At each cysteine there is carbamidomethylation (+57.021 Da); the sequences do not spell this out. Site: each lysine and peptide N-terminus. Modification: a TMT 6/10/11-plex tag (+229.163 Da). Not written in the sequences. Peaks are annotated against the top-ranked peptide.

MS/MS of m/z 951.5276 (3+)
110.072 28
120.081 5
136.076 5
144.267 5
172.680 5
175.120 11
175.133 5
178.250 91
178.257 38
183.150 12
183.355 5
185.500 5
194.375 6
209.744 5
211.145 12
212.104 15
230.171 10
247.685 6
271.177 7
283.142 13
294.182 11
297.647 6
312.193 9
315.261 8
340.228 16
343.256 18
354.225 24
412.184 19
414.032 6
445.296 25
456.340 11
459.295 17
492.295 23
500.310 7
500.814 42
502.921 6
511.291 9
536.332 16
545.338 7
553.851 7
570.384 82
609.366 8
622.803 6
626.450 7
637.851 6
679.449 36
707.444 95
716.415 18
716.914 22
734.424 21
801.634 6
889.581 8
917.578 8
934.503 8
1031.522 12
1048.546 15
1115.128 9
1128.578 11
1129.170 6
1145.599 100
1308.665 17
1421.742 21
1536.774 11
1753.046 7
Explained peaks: {"110.072": "H immonium", "120.081": "F immonium", "136.076": "Y immonium", "175.120": "y1", "183.150": "internal PL-CO", "211.145": "internal PL", "212.104": "internal PN", "230.171": "intact tag", "271.177": "y2-NH3", "283.142": "internal PNA", "294.182": "internal PLT-H2O", "312.193": "internal PLT", "315.261": "a1", "343.256": "b1", "354.225": "b4 2+", "412.184": "internal PNAE", "456.340": "b2", "459.295": "b6 2+", "492.295": "y4", "500.814": "b7-H2O 2+", "511.291": "internal PLTAQ", "536.332": "b8-H2O 2+", "545.338": "b8 2+", "570.384": "b3", "609.366": "b9 2+", "679.449": "a4", "707.444": "b4", "716.415": "b11 2+", "716.914": "b11 2+ isotope", "734.424": "y6", "889.581": "a6", "917.578": "b6", "934.503": "y8", "1031.522": "y9-NH3", "1048.546": "y9", "1128.578": "y10-NH3", "1145.599": "y10", "1308.665": "y11", "1421.742": "y12", "1536.774": "y13"}
What it could be:
- LINHPLTAQVDLYPNAELEGFLR (very strong)
Mods: only the fixed ones; Chemical formula: C128[13C]4H207N32[15N]O37; Monoisotopic mass: 2851.5435 Da; Precursor error: +6.1 ppm; Intensity explained: 74%; Backbone bonds with an ion: 16 of 22; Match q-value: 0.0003; Source protein: Isoleucine--tRNA ligase (ileS, B8FT35); Location: 822-844; Taxon: Desulfitobacterium hafniense

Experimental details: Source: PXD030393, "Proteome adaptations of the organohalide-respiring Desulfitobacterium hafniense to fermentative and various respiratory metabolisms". The origin of the sample is Desulfitobacterium hafniense DCB-2. Sample conditions: strain: DCB-2; material: cells; extract: OFF-Gel peptide fraction; fraction: 03. Proteolysis was carried out with trypsin. Which instrument and fragmentation? Orbitrap Fusion Lumos and HCD.